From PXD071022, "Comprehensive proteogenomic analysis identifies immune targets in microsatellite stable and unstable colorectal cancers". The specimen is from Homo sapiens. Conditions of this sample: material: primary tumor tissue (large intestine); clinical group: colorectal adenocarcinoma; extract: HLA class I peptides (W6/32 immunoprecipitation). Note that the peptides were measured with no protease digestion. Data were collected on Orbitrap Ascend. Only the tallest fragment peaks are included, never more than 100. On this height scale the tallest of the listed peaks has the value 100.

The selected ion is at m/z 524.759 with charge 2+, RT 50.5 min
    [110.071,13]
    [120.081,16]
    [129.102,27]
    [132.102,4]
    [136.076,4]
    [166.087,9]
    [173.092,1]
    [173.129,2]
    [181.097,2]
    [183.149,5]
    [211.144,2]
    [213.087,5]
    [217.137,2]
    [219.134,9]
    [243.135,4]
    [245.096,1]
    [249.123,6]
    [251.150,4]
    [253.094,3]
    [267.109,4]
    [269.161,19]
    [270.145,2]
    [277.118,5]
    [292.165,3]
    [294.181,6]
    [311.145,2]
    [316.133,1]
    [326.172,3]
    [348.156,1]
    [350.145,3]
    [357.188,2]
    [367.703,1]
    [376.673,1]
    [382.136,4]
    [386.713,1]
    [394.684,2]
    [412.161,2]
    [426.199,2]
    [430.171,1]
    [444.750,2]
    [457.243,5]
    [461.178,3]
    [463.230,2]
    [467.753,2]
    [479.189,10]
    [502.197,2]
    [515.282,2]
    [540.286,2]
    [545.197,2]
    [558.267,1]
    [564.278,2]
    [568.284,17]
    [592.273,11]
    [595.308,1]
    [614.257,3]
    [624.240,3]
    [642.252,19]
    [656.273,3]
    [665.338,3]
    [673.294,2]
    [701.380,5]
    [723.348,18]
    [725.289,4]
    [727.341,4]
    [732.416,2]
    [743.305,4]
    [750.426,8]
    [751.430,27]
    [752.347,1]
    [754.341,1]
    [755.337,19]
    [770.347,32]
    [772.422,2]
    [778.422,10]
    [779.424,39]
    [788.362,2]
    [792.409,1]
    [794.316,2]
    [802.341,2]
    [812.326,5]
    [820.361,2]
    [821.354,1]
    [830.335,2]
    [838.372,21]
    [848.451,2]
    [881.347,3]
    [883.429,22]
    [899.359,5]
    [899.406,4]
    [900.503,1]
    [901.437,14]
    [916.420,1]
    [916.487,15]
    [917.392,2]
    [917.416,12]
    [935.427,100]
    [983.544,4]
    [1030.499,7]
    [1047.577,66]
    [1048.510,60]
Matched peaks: 166.087: y1, 294.181: y2, 457.243: y3, 723.348: y5, 838.372: y6, 935.427: y7, 211.144: b2, 326.172: b3, 463.230: b4, 592.273: b5, 755.337: b6, 883.429: b7, 820.361: y6-H2O, 821.354: y6-NH3, 917.416: y7-H2O, 183.149: a2, 564.278: a5, 727.341: a6, 1048.510: prec, 350.145: int PDH, 382.136: int DHE, 412.161: int HEY-H2O, 430.171: int HEY, 479.189: int PDHE, 545.197: int DHEY, 558.267: int HEYK, 642.252: int PDHEY, 770.347: int PDHEYK, 110.071: H immonium, 120.081: F immonium, 136.076: Y immonium
Plausible peptides:
1) LPDHEYKF: 99%
Modifications: none | Molecular formula: C50H69N11O14 | Matched intensity: 50% | Cleavages seen: 7 of 7 | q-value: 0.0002 | Neutral mass: 1047.503 Da
Another precursor seems to contribute: REAPNPIHL, charge 2, m/z 523.79; its peaks: 132.102: y1, 269.161: y2, 357.188: b3, 568.284: b5, 665.338: b6, 778.422: b7